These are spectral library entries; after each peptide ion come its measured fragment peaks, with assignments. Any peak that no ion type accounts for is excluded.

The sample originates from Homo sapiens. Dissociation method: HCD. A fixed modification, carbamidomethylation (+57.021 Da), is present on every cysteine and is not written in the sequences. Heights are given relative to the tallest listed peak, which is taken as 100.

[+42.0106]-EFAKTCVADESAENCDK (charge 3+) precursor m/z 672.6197
- 102.0541:8 "imm E"
- 129.1012:7 "y1-H2O"
- 159.0753:8 "int(SA)"
- 171.1120:11 "int(VA)"
- 187.0711:11 "int(AD)"
- 199.0718:5 "int(ES-H2O)"
- 217.0803:8 "int(ES)"
- 245.0764:13 "int(DE)"
- 262.1376:5 "y2"
- 286.1411:10 "int(VAD)"
- 390.1775:12 "b6++"
- 404.1582:4 "y3-H2O"
- 422.1664:14 "y3"
- 439.7126:18 "b7++"
- 532.7448:18 "b9++"
- 536.2109:42 "y4"
- 588.2628:4 "b10-H2O++"
- 665.2540:39 "y5"
- 736.2906:47 "y6"
- 762.3242:35 "b6-NH3"
- 779.3505:73 "b6"
- 823.3222:86 "y7"
- 878.4196:32 "b7"
- 934.3438:7 "y8-H2O"
- 949.4555:19 "b8"
- 952.3638:44 "y8"
- 1049.3953:8 "y9-H2O"
- 1050.3684:6 "y9-NH3"
- 1064.4854:15 "b9"
- 1067.3887:100 "y9"
- 1120.4126:6 "y10-H2O"
- 1138.4276:66 "y10"
- 1237.4957:12 "y11"
ID confidence: 90%

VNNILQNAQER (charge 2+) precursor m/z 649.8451
- 158.0921:3 "y1-NH3"
- 175.1187:15 "y1"
- 197.0912:4 "b2-NH3"
- 200.1390:26 "int(NI-CO)"
- 214.1185:41 "b2"
- 228.1340:9 "int(NI)"
- 229.0926:14 "int(NN)"
- 304.1614:6 "y2"
- 311.1344:9 "b3-NH3"
- 328.1610:36 "b3"
- 342.1769:11 "int(NNI)"
- 413.2516:9 "a4"
- 432.2188:6 "y3"
- 441.2455:9 "b4"
- 503.2587:4 "y4"
- 617.2984:35 "y5"
- 641.3335:3 "prec-NH3++"
- 728.3293:11 "y6-NH3"
- 745.3586:60 "y6"
- 858.4392:100 "y7"
- 971.5261:15 "y8"
- 1085.5782:21 "y9"
ID confidence: 99%

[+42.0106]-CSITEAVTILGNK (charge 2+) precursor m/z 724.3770
- 129.1023:9 "y1-H2O"
- 130.0865:6 "y1-NH3"
- 173.1285:8 "int(SI-CO)"
- 175.0523:6 "a1"
- 201.1231:7 "int(SI)"
- 203.0478:14 "b1"
- 215.1384:6 "int(IT)"
- 272.0695:28 "b2-H2O"
- 290.0790:13 "b2"
- 300.1544:6 "int(EAV)"
- 318.1762:39 "y3"
- 385.1544:11 "b3-H2O"
- 431.2607:46 "y4"
- 544.3419:10 "y5"
- 645.3925:44 "y6"
- 744.4545:33 "y7"
- 815.4915:33 "y8"
- 944.5389:37 "y9"
- 1045.5842:100 "y10"
- 1245.6957:9 "y12"
ID confidence: 99%

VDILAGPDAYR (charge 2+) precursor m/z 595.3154
- 136.0757:5 "imm Y"
- 175.1191:9 "y1"
- 185.1288:4 "int(LA)"
- 187.1078:2 "a2"
- 199.1808:14 "int(IL-CO)"
- 201.1236:5 "int(DI-CO)"
- 215.1030:16 "b2"
- 227.1752:11 "int(IL)"
- 229.1187:4 "int(DI)"
- 300.1918:5 "a3"
- 328.1863:29 "b3"
- 342.2025:6 "int(DIL)"
- 409.2202:17 "y3"
- 621.3014:19 "y5"
- 661.2893:2 "y6-NH3"
- 678.3211:88 "y6"
- 749.3581:100 "y7"
- 862.4432:45 "y8"
- 975.5240:6 "y9"
- 1090.5483:5 "y10"
ID confidence: 99%

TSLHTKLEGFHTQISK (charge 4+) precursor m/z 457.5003
- 101.0717:8 "imm Q"
- 102.0556:6 "imm E"
- 110.0720:100 "imm H"
- 120.0814:20 "imm F"
- 129.1027:79 "y1-H2O"
- 130.0866:29 "y1-NH3"
- 147.1132:28 "y1"
- 161.0924:29 "a2"
- 171.0766:10 "b2-H2O"
- 173.1289:27 "int(SL-CO)"
- 183.1133:4 "int(SL-H2O)"
- 189.0875:15 "b2"
- 201.1238:29 "int(SL)"
- 216.1344:10 "y2-H2O"
- 223.1555:4 "int(LH-CO)"
- 230.1138:11 "int(TQ)"
- 230.1496:7 "int(TK)"
- 234.1451:32 "y2"
- 239.1145:13 "int(HT)"
- 251.1499:19 "int(LH)"
- 320.1723:8 "int(SLH-H2O)"
- 338.1826:15 "int(SLH)"
- 347.2298:11 "y3"
- 348.1956:4 "y6-H2O++"
- 357.2015:8 "y6++"
- 439.2319:9 "b4"
- 459.2458:5 "y8++"
- 509.2773:10 "y13+++"
- 514.7608:4 "y9-H2O++"
- 575.9792:5 "y15+++"
- 576.3362:18 "y5"
- 644.3548:6 "y11++"
- 685.8765:4 "y12-H2O++"
- 695.3818:9 "y6-H2O"
- 713.3944:9 "y6"
- 917.4797:5 "y8"
- 1159.6154:5 "y10"
ID confidence: 99%